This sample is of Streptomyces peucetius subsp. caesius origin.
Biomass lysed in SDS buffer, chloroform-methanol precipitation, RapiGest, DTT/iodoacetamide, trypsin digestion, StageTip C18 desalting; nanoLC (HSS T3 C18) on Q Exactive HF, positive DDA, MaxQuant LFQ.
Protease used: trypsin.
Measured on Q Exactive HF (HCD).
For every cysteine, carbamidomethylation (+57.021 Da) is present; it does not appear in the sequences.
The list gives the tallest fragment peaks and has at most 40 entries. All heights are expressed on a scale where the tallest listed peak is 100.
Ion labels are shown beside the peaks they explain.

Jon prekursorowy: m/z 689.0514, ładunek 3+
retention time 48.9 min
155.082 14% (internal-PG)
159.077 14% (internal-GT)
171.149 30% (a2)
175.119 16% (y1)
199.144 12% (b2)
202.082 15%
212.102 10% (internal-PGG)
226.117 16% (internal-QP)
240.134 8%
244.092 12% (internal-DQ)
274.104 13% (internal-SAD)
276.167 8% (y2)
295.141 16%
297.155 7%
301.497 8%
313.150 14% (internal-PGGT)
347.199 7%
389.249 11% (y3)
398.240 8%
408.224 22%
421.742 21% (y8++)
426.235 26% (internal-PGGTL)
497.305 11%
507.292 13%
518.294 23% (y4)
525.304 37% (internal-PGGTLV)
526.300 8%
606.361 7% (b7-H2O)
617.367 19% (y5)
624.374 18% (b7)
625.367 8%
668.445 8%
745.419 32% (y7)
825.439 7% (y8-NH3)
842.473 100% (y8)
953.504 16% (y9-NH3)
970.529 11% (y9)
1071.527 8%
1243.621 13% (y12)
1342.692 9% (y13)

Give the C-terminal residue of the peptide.
Arginine, i.e. R.

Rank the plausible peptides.
VVPGGTLVVSADQPGAVELTR
Confidence in the match: 99%
Also possible: none found

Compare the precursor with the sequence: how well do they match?
The calculated m/z equals 689.0478; accordingly, the error equals +5.2 ppm.